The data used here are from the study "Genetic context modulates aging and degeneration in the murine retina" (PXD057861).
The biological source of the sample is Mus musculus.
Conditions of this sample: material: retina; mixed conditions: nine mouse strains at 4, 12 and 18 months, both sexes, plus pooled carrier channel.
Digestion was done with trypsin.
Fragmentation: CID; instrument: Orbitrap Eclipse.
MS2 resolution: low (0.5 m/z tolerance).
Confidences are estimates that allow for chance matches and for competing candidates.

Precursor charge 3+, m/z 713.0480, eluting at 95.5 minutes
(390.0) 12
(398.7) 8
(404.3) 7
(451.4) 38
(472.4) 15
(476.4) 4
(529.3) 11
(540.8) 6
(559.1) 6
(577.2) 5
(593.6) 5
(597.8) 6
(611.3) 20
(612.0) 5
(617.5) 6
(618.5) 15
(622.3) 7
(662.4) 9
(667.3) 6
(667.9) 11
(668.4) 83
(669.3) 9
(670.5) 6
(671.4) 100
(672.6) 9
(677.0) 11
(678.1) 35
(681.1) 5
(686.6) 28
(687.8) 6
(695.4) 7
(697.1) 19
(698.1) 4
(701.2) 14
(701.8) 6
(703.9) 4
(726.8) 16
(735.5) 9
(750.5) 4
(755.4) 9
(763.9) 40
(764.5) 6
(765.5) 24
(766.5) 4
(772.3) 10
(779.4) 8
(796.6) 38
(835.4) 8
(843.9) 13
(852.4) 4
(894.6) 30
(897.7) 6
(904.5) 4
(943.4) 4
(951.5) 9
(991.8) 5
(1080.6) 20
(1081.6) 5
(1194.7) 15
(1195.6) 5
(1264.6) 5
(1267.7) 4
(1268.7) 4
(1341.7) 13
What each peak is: y1 at 451.4; y2 at 611.3; y3 at 668.4; y4 at 796.6; y5 at 943.4; y5^2 at 472.4; y6^2 at 529.3; y8^2 at 622.3; b1 at 404.3; b3 at 618.5; b4 at 765.5; b5 at 894.6; b6 at 951.5; b6^2 at 476.4; b7 at 1080.6; b7^2 at 540.8; b8 at 1194.7; b8^2 at 597.8; b9 at 1341.7; b9^2 at 671.4; b10^2 at 735.5; b11^2 at 763.9; b12^2 at 843.9; y9-18^2 at 678.1; b9-18^2 at 662.4; y3 M+1 at 669.3; b4 M+1 at 766.5; b7 M+1 at 1081.6; b8 M+1 at 1195.6
Matches: {"[+304.2071]-VTLFEGENFQGC[+57.0215]K[+304.2071]": "99%"}
Mods: a TMTpro tag on the N-terminus, carbamidomethylation on C12 and a TMTpro tag on K13 | Elemental formula: C83[13C]14H151N19[15N]4O28S | Calculated mass: 2136.1171 Da | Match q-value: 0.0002 | Observed mass: 2136.122 Da